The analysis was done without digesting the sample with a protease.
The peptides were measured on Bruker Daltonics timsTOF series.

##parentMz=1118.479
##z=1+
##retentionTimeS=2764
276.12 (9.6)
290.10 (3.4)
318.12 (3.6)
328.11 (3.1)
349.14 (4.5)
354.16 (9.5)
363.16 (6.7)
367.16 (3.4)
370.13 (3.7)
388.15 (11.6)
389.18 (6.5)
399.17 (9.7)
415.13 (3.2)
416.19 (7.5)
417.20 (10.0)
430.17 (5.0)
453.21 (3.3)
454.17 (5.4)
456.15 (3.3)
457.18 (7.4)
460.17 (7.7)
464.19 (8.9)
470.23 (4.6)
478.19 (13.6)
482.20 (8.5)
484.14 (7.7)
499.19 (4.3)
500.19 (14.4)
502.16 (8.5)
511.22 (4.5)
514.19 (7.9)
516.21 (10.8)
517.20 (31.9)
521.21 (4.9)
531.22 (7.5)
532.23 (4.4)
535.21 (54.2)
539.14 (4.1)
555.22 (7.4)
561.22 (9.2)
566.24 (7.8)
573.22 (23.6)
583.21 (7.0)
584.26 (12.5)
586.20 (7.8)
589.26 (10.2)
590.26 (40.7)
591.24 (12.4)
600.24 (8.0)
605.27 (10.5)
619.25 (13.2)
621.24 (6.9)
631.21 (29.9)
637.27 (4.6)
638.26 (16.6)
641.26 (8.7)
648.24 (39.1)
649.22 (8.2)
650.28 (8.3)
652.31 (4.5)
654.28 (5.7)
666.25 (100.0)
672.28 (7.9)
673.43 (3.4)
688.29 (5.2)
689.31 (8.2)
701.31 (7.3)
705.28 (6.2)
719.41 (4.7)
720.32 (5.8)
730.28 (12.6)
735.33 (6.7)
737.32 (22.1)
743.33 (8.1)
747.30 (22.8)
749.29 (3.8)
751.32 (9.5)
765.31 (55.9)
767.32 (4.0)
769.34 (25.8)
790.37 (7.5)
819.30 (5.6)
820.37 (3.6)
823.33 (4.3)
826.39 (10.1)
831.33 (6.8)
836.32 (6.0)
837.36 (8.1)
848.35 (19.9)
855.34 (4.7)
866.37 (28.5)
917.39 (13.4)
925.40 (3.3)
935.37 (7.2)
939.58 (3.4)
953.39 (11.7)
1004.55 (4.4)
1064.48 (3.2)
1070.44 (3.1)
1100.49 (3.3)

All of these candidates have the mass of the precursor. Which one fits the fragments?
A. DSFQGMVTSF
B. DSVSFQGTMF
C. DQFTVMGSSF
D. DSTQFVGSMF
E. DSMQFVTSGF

DSFQGMVTSF, option A. The counts of b and y ions that match are 9 for A, 2 for B, 2 for C, 2 for D and 1 for E.

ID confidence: 99%
Matched peaks: 666.25 is b6, 765.31 is b7, 535.21 is b5, 648.24 is b6-18, 517.20 is b5-18, 866.37 is b8, 769.34 is y7, 747.30 is b7-18, 737.32 is a7, 848.35 is b8-18, 478.19 is b4, 584.26 is y5, 953.39 is b9, 354.16 is y3, 751.32 is y7-18, 464.19 is int. FQGM, 649.22 is b6-17, 566.24 is y5-18, 416.19 is int. QGMV, 935.37 is b9-18, 363.16 is int. SFQ, 389.18 is int. GMVT, 453.21 is y4, 925.40 is a9